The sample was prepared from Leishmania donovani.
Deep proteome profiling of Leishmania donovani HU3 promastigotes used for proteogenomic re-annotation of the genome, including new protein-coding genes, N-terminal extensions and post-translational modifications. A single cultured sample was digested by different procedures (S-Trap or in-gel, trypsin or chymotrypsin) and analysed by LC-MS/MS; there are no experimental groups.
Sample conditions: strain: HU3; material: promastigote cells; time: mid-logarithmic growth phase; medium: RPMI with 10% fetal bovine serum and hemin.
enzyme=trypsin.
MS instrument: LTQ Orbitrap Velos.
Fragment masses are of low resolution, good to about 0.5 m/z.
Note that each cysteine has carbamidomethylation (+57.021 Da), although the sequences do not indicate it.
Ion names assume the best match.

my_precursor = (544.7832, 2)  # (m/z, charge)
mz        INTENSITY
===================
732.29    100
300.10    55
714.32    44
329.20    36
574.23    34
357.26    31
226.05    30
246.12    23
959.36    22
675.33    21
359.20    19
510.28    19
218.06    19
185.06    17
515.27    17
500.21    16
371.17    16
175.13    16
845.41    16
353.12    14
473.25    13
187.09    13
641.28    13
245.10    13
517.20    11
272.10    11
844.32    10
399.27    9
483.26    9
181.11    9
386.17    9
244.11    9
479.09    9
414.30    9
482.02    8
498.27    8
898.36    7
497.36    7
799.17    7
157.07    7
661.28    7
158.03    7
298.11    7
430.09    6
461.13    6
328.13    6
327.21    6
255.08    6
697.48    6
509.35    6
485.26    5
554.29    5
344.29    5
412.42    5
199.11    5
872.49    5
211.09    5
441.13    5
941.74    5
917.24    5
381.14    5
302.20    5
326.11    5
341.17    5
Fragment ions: 218.06 is y2+, 430.09 is y4+, 517.20 is y5+, 574.23 is y6+, 675.33 is y7+, 732.29 is y8+, 845.41 is y9+, 509.35 is y11++, 244.11 is b3+, 357.26 is b4+, 414.30 is b5+, 515.27 is b6+, 898.36 is y10-H2O+, 226.05 is b3-H2O+, 497.36 is b6-H2O+, 554.29 is b7-H2O+, 641.28 is b8-H2O+, 386.17 is a5+, 329.20 is a4+ or y7-H2O++, 500.21 is y5-NH3+ or y11-H2O++
Putative peptide: ATAIGTGSPDAK, secure
Error: +0.8 ppm
Explained intensity: 45%
Bonds covered: 8 of 11
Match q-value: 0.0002
Precursor neutral mass: 1087.552 Da
Residues the ladder does not order: T2-A3, P9-D10, A11-K12